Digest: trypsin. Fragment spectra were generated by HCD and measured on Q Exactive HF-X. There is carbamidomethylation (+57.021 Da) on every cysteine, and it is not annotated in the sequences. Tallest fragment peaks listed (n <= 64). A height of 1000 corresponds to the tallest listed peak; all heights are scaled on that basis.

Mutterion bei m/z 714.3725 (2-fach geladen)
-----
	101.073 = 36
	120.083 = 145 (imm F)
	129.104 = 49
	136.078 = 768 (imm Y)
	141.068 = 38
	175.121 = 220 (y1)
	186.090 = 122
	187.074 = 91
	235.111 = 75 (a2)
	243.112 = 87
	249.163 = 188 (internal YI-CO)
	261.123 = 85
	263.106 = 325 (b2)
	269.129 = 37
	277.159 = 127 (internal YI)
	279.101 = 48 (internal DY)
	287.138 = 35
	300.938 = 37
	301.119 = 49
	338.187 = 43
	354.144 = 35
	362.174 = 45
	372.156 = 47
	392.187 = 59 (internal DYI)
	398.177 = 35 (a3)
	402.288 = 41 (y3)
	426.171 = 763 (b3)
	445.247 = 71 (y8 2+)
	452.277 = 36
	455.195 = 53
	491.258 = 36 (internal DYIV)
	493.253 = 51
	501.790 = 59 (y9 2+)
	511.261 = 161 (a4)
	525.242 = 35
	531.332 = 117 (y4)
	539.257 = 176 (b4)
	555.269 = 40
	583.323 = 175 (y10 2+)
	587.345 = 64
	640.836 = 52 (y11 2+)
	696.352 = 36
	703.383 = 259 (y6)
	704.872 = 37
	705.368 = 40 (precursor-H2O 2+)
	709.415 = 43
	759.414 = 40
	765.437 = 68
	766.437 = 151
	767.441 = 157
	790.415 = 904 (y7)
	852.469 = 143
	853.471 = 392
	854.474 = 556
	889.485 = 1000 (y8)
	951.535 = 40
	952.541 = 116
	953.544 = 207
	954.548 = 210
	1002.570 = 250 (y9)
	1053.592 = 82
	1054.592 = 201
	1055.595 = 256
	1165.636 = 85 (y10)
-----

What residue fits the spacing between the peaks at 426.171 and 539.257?
Difference 113.086, in line with leucine or isoleucine (L/I) (residue mass 113.084).

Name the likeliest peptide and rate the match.
FDYIVSGDEVKR
Conf.: secure, 99%

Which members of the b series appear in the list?
b2, b3 and b4.

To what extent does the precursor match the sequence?
Calculated m/z 714.3619 implies an error of +14.8 ppm.

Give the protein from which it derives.
HAD family phosphatase (CKN69_11885, A0A2R8A176, Carnobacterium divergens), residues 131 to 142 (shared; other genes: 1).

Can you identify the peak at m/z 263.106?
What appears at m/z 263.106 is b2, namely the first 2 residues (FD), charge 1+.